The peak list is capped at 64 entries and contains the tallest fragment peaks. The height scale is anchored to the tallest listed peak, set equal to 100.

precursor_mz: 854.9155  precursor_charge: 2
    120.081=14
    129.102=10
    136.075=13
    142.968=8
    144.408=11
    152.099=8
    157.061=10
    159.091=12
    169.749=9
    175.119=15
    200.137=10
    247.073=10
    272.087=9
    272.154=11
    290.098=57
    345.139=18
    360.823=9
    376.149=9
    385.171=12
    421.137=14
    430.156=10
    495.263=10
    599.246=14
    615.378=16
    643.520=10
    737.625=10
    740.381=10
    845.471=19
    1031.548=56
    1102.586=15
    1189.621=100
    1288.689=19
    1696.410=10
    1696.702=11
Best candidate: SSDMVSAWTEELVVR
Posterior probability: 0.99
Chemical formula: C73H117N19O26S
Error: +1.6 ppm
Backbone bonds with an ion: 8 of 14
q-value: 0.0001
Protein: Hexose-6-phosphate dehydrogenase/glucose 1-dehydrogenase (H6PD, A0A671WC99)
Residues: 547-561
Observed mass: 1707.816 Da
Fragment assignments: 157.06 b2-H2O+, 159.09 Imm-W, 175.12 y1+, 247.07 int DM, 272.09 b3-H2O+, 290.10 b3+, 421.14 b4+, 615.38 y5+, 845.47 y7+, 1031.55 y8+, 1102.59 y9+, 1189.62 y10+, 1288.69 y11+

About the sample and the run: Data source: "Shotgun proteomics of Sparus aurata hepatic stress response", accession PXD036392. The sample was obtained from Sparus aurata. The sample: material: liver; trial: overcrowding; time: 54 days. The peptides result from digestion with trypsin. The spectra were recorded on Q Exactive.